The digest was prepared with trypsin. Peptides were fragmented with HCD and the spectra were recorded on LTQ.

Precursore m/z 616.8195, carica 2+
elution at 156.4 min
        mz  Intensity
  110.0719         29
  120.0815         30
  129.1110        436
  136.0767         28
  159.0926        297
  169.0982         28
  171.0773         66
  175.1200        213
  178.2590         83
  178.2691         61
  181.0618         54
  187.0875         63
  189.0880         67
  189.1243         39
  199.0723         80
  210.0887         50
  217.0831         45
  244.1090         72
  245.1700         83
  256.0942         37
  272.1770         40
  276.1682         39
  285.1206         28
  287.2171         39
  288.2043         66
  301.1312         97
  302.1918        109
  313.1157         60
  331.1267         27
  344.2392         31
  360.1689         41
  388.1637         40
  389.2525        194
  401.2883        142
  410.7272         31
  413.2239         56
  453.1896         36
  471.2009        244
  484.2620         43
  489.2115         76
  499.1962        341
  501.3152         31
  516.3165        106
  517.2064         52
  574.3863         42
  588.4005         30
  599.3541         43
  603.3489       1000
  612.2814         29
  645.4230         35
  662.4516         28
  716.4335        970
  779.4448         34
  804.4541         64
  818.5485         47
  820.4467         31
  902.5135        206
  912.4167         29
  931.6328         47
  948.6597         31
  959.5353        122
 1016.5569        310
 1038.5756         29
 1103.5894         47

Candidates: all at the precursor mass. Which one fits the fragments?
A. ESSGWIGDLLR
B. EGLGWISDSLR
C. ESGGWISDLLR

C, i.e. ESGGWISDLLR. Matched b and y ions per candidate: 7 for A, 3 for B and 13 for C.

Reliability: 99%
Labelled peaks: 159.09 [immonium W], 175.12 [y1], 189.09 [a2], 199.07 [b2-H2O], 217.08 [b2], 244.11 [int GW], 256.09 [b3-H2O], 288.20 [y2], 301.13 [int GGW], 313.12 [b4-H2O], 331.13 [b4], 388.16 [int SGGW], 401.29 [y3], 489.21 [a5], 499.20 [b5-H2O], 516.32 [y4], 517.21 [b5], 603.35 [y5], 612.28 [b6-H2O], 716.43 [y6], 902.51 [y7], 959.54 [y8], 1016.56 [y9], 1103.59 [y10]